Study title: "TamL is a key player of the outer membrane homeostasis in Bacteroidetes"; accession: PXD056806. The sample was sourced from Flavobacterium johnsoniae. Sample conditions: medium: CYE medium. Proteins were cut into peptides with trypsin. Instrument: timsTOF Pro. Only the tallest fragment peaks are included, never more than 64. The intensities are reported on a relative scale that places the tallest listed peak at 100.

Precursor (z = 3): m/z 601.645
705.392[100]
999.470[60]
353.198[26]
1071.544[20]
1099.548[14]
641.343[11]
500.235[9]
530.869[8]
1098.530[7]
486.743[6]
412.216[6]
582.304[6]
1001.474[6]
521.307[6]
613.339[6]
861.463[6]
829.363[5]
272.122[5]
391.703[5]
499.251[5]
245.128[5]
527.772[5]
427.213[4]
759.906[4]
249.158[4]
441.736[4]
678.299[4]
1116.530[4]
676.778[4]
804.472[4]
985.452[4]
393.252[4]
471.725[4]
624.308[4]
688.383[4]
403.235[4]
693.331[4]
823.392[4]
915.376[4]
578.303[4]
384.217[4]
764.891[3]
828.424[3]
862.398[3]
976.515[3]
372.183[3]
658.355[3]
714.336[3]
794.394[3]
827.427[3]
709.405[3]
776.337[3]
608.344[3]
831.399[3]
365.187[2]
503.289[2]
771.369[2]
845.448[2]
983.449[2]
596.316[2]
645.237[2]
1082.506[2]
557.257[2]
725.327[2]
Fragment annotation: [(393.252, "y(3) +VFK"), (521.307, "y(4) +Q"), (608.344, "y(5) +S"), (705.392, "y(6) +P"), (353.198, "y(6)++"), (804.472, "y(7) +V"), (976.515, "y(9) +DG"), (641.343, "b(5)"), (827.427, "b(6) +W"), (471.725, "b(7)++ +D"), (999.470, "b(8) +G"), (500.235, "b(8)++"), (1098.530, "b(9) +V"), (624.308, "b(5)-NH3"), (249.158, "a(2)"), (272.122, "internal-DGV"), (412.216, "internal-VPSQ")]
Proposed sequence: LYNHLWDGVPSQVFK 0.99
PTMs: none
Protein match: Aconitate hydratase A (Fjoh_1952, A5FII8)
Protein positions: 48-62
Taxon: Flavobacterium johnsoniae
Measured neutral mass: 1801.913 Da
Order not fixed by the main ion series: L1-L5, V13-K15